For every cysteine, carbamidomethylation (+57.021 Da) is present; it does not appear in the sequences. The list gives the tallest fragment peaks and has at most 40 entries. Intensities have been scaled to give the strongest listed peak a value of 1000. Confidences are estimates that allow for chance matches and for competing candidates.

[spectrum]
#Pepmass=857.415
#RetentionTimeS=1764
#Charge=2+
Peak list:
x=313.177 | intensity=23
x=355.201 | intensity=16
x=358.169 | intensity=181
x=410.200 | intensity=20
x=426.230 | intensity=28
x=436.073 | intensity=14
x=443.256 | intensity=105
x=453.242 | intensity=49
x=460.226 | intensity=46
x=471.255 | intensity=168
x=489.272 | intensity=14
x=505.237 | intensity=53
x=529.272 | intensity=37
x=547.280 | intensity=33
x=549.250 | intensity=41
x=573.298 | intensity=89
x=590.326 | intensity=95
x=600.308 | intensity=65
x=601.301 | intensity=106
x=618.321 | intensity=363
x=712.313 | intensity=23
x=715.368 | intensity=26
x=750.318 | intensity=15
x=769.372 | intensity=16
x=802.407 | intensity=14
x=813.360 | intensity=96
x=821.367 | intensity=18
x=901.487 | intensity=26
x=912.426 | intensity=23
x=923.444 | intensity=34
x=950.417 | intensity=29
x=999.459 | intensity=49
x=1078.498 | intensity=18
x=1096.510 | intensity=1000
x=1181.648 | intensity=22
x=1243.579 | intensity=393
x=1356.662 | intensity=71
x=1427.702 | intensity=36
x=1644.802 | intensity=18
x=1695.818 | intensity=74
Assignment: ASQALFPSVTYSDAEK, 0.99
Modifications: none; Explained intensity: 83%; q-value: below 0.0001; Source protein: tRNA-binding domain-containing protein (PDIGIT_LOCUS1919, A0A9W4XHN4); Location: 105-120; Organism: Periconia digitata; Neutral mass: 1712.815 Da; Order taken from the database: A1-Q3, S12-K16
Ion assignments:
m/z 358.169: b4
m/z 443.256: a5
m/z 453.242: b5-H2O
m/z 471.255: b5
m/z 549.250: y5
m/z 590.326: a6
m/z 600.308: b6-H2O
m/z 601.301: b6-NH3
m/z 618.321: b6
m/z 712.313: y6
m/z 715.368: b7
m/z 769.372: y14-H2O^2
m/z 802.407: b8
m/z 813.360: y7
m/z 912.426: y8
m/z 999.459: y9
m/z 1078.498: y10-H2O
m/z 1096.510: y10
m/z 1243.579: y11
m/z 1356.662: y12
m/z 1427.702: y13

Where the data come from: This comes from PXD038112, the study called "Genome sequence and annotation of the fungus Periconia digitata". Sample organism: Periconia digitata. Recorded for this sample: strain: Y3 (CNCM I-4278); material: mycelium. The peptides result from digestion with trypsin. Analysis was carried out on timsTOF Pro.